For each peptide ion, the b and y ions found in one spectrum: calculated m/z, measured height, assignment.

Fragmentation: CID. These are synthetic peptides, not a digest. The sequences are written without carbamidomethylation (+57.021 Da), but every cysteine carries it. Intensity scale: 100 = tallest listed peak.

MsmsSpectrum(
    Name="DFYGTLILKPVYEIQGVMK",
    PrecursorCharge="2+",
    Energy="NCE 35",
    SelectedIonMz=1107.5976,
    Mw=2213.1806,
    data=[(377.222, 1, "y3"), (426.166, 2, "b3"), (434.243, 3, "y4"), (483.187, 1, "b4"), (526.295, 1, "b9++"), (562.302, 3, "y5"), (574.821, 1, "b10++"), (582.310, 2, "y10++"), (584.235, 3, "b5"), (624.355, 1, "b11++"), (646.358, 3, "y11++"), (675.386, 8, "y6"), (697.319, 14, "b6"), (759.442, 3, "y13++"), (770.408, 2, "b13++"), (804.428, 3, "y7"), (810.403, 16, "b7"), (815.984, 2, "y14++"), (866.508, 2, "y15++"), (895.018, 8, "y16++"), (919.490, 9, "b16++"), (923.487, 13, "b8"), (967.492, 8, "y8"), (976.550, 4, "y17++"), (1034.545, 3, "b18++"), (1050.084, 17, "y18++"), (1051.582, 5, "b9"), (1066.560, 4, "y9"), (1148.635, 1, "b10"), (1163.613, 100, "y10"), (1247.703, 3, "b11"), (1291.708, 44, "y11"), (1404.792, 43, "y12"), (1410.767, 2, "b12"), (1517.876, 22, "y13"), (1539.809, 6, "b13"), (1630.960, 5, "y14"), (1652.893, 3, "b14"), (1732.008, 1, "y15"), (1780.952, 2, "b15"), (1789.029, 1, "y16"), (1837.974, 1, "b16"), (1937.042, 3, "b17"), (1952.093, 1, "y17")]
)

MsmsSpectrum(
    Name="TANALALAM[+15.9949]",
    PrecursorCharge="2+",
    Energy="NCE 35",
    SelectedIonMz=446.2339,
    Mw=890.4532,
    data=[(166.053, 18, "y1"), (173.092, 6, "b2"), (237.090, 47, "y2"), (287.135, 2, "b3"), (350.174, 82, "y3"), (358.172, 9, "b4"), (421.212, 78, "y4"), (471.256, 89, "b5"), (534.296, 11, "y5"), (542.293, 100, "b6"), (605.333, 4, "y6"), (655.377, 60, "b7"), (719.376, 7, "y7"), (726.414, 19, "b8"), (790.413, 1, "y8")]
)

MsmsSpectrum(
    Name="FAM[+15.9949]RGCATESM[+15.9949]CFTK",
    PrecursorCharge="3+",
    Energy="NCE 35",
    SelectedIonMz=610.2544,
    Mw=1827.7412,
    data=[(198.118, 1, "y3++"), (219.113, 7, "b2"), (248.160, 7, "y2"), (278.133, 1, "y4++"), (290.139, 1, "b5++"), (351.651, 4, "y5++"), (366.148, 3, "b3"), (370.154, 9, "b6++"), (395.167, 20, "y6++"), (395.229, 20, "y3"), (405.673, 22, "b7++"), (456.197, 24, "b8++"), (459.688, 9, "y7++"), (510.212, 24, "y8++"), (520.718, 29, "b9++"), (522.249, 9, "b4"), (545.731, 9, "y9++"), (555.260, 42, "y4"), (564.234, 20, "b10++"), (579.271, 29, "b5"), (654.257, 4, "y11++"), (702.295, 30, "y5"), (717.767, 7, "b12++"), (732.307, 16, "y12++"), (739.301, 15, "b6"), (789.327, 100, "y6"), (791.301, 22, "b13++"), (805.825, 86, "y13++"), (810.339, 34, "b7"), (841.344, 41, "y14++"), (841.825, 41, "b14++"), (911.386, 11, "b8"), (918.370, 55, "y7"), (1019.417, 27, "y8"), (1040.429, 8, "b9"), (1090.454, 10, "y9"), (1127.461, 1, "b10"), (1274.496, 1, "b11"), (1434.527, 1, "b12")]
)

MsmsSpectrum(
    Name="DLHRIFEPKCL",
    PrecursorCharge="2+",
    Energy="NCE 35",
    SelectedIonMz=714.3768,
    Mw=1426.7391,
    data=[(229.118, 3, "b2"), (292.133, 12, "y2"), (318.185, 1, "b5++"), (366.177, 2, "b3"), (391.719, 1, "b6++"), (397.199, 1, "y6++"), (420.228, 3, "y3"), (456.240, 1, "b7++"), (504.767, 3, "b8++"), (517.280, 46, "y4"), (522.278, 6, "b4"), (531.792, 1, "y8++"), (568.814, 12, "b9++"), (600.321, 11, "y9++"), (635.362, 9, "b5"), (646.323, 5, "y5"), (648.830, 44, "b10++"), (656.863, 26, "y10++"), (782.431, 22, "b6"), (793.391, 3, "y6"), (906.475, 3, "y7"), (911.473, 100, "b7"), (1008.526, 2, "b8"), (1062.576, 4, "y8"), (1136.621, 22, "b9"), (1199.635, 1, "y9"), (1296.652, 1, "b10"), (1312.719, 1, "y10")]
)

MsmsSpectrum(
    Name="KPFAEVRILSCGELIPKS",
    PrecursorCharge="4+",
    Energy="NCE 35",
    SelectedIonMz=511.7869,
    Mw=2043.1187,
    data=[(166.102, 1, "y3++"), (187.115, 4, "b3++"), (222.634, 2, "b4++"), (222.644, 2, "y4++"), (226.155, 11, "b2"), (234.145, 2, "y2"), (279.186, 5, "y5++"), (287.155, 1, "b5++"), (314.524, 1, "b8+++"), (331.198, 60, "y3"), (343.708, 1, "y6++"), (352.218, 1, "b9+++"), (372.219, 3, "y7++"), (373.223, 1, "b3"), (381.229, 2, "b10+++"), (414.740, 7, "b7++"), (444.261, 37, "b4"), (444.282, 37, "y4"), (452.234, 3, "y8++"), (453.580, 7, "b12+++"), (458.259, 1, "y12+++"), (471.282, 5, "b8++"), (491.282, 4, "y13+++"), (495.750, 1, "y9++"), (496.594, 36, "b13+++"), (527.824, 18, "b9++"), (534.289, 48, "b14+++"), (534.296, 48, "y14+++"), (552.292, 2, "y10++"), (557.366, 40, "y5"), (571.340, 7, "b10++"), (571.983, 67, "b15+++"), (604.334, 2, "b16+++"), (606.998, 9, "y16+++"), (608.834, 7, "y11++"), (639.349, 4, "y17+++"), (651.355, 33, "b11++"), (672.372, 1, "b6"), (679.866, 26, "b12++"), (686.408, 4, "y6"), (736.419, 1, "y13++"), (743.430, 3, "y7"), (744.387, 100, "b13++"), (800.929, 88, "b14++"), (800.940, 88, "y14++"), (828.473, 1, "b7"), (836.459, 1, "y15++"), (857.471, 12, "b15++"), (903.460, 1, "y8"), (905.998, 1, "b16++"), (941.557, 1, "b8"), (1054.641, 1, "b9")]
)

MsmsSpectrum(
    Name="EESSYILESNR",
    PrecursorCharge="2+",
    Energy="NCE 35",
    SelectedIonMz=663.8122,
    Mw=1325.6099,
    data=[(259.092, 4, "b2"), (289.162, 6, "y2"), (309.664, 1, "y5++"), (346.124, 2, "b3"), (366.206, 1, "y6++"), (376.194, 49, "y3"), (433.157, 1, "b4"), (447.738, 1, "y7++"), (491.254, 2, "y8++"), (505.237, 67, "y4"), (534.770, 11, "y9++"), (596.220, 9, "b5"), (599.291, 3, "y10++"), (618.321, 100, "y5"), (709.304, 11, "b6"), (731.405, 58, "y6"), (822.388, 12, "b7"), (894.468, 16, "y7"), (951.431, 10, "b8"), (981.500, 7, "y8"), (1038.463, 3, "b9"), (1068.532, 21, "y9"), (1152.505, 1, "b10")]
)

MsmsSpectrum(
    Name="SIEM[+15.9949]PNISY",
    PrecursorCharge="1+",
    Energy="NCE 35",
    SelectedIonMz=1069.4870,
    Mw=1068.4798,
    data=[(330.166, 1, "b3"), (382.197, 1, "y3"), (477.201, 10, "b4"), (496.240, 1, "y4"), (574.254, 1, "b5"), (593.293, 100, "y5"), (688.297, 12, "b6"), (740.328, 24, "y6"), (801.381, 94, "b7"), (869.371, 12, "y7"), (888.413, 50, "b8"), (982.455, 1, "y8")]
)

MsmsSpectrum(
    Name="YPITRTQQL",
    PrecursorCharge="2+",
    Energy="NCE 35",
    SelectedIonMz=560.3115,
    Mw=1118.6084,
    data=[(260.160, 7, "y2"), (261.123, 16, "b2"), (316.182, 1, "b5++"), (323.188, 1, "y5++"), (366.706, 1, "b6++"), (373.711, 1, "y6++"), (374.207, 7, "b3"), (388.219, 1, "y3"), (430.253, 9, "y7++"), (430.735, 9, "b7++"), (475.255, 3, "b4"), (478.780, 100, "y8++"), (489.267, 3, "y4"), (494.764, 23, "b8++"), (631.356, 8, "b5"), (645.368, 11, "y5"), (732.404, 5, "b6"), (746.416, 53, "y6"), (859.500, 48, "y7"), (860.462, 35, "b7"), (956.552, 10, "y8"), (988.521, 1, "b8")]
)

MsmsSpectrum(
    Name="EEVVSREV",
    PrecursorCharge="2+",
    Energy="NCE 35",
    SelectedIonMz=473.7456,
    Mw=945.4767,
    data=[(247.129, 2, "y2"), (259.092, 5, "b2"), (295.169, 1, "y5++"), (344.703, 9, "y6++"), (358.161, 5, "b3"), (403.230, 16, "y3"), (409.224, 1, "y7++"), (415.206, 6, "b7++"), (457.229, 37, "b4"), (490.262, 100, "y4"), (544.261, 1, "b5"), (589.330, 30, "y5"), (688.399, 11, "y6"), (700.362, 3, "b6"), (817.441, 1, "y7"), (829.405, 2, "b7")]
)

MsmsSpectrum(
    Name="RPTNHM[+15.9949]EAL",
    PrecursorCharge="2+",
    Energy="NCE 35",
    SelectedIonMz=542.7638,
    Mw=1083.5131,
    data=[(203.139, 1, "y2"), (254.161, 4, "b2"), (303.659, 2, "b5++"), (332.182, 1, "y3"), (355.209, 1, "b3"), (377.177, 9, "b6++"), (416.187, 1, "y7++"), (441.698, 49, "b7++"), (464.713, 1, "y8++"), (469.252, 5, "b4"), (477.217, 100, "b8++"), (479.217, 4, "y4"), (606.311, 12, "b5"), (616.276, 2, "y5"), (730.319, 1, "y6"), (753.346, 5, "b6"), (831.367, 2, "y7"), (882.389, 1, "b7"), (928.419, 1, "y8"), (953.426, 1, "b8")]
)

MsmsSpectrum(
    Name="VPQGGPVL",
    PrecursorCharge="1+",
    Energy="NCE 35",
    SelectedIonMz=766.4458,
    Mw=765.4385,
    data=[(231.170, 1, "y2"), (325.187, 9, "b3"), (328.223, 8, "y3"), (382.208, 9, "b4"), (385.245, 2, "y4"), (439.230, 26, "b5"), (442.266, 2, "y5"), (536.283, 20, "b6"), (570.325, 12, "y6"), (635.351, 100, "b7"), (667.377, 65, "y7")]
)